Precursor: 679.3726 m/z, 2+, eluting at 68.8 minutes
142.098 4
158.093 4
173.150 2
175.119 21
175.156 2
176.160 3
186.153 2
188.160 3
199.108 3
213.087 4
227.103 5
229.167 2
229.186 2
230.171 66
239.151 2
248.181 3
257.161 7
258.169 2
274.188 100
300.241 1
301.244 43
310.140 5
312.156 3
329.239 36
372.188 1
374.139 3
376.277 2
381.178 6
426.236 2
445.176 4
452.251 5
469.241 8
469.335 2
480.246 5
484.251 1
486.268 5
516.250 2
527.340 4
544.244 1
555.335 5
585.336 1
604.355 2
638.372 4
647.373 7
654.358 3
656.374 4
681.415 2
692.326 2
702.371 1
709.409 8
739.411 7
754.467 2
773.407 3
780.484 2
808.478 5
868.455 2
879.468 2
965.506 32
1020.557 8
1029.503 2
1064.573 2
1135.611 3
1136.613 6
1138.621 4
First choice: (tmt)-VPEM(ox)AVPDVR
ID confidence: secure, 99%
Chemical formula: C56[13C]4H101N14[15N]O18S
Theoretical neutral mass: 1356.7274 Da
Backbone bonds with an ion: 7 of 9
Protein match: Periaxin (Prx, O55103)
Protein positions: 570-579
Fragment matches:
| m/z | ion |
|---|---|
| 158.093 | y1-NH3 |
| 175.119 | y1 |
| 199.108 | internal-PE-CO |
| 213.087 | internal-PD |
| 227.103 | internal-PE |
| 230.171 | whole tag |
| 257.161 | y2-NH3 |
| 274.188 | y2 |
| 301.244 | a1 |
| 312.156 | internal-VPD |
| 329.239 | b1 |
| 372.188 | y3-NH3 |
| 374.139 | internal-PEM(ox) |
| 445.176 | internal-PEM(ox)A |
| 469.241 | y4-NH3 |
| 486.268 | y4 |
| 527.340 | a3 |
| 544.244 | internal-PEM(ox)AV |
| 555.335 | b3 |
| 585.336 | y5 |
| 638.372 | b4-CH4SO |
| 647.373 | p-CH4SO^2 |
| 656.374 | y6 |
| 702.371 | b4 |
| 709.409 | b5-CH4SO |
| 739.411 | y7-CH4SO |
| 773.407 | b5 |
| 808.478 | b6-CH4SO |
| 868.455 | y8-CH4SO |
| 965.506 | y9-CH4SO |
| 1020.557 | b8-CH4SO |
| 1029.503 | y9 |

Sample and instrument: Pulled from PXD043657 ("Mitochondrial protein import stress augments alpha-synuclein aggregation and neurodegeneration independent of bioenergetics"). Taxonomy: Mus musculus. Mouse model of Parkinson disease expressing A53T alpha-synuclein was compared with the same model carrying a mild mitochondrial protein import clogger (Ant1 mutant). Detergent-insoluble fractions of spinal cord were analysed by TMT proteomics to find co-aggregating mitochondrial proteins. The digestion used trypsin. Instrument | Orbitrap Fusion Lumos.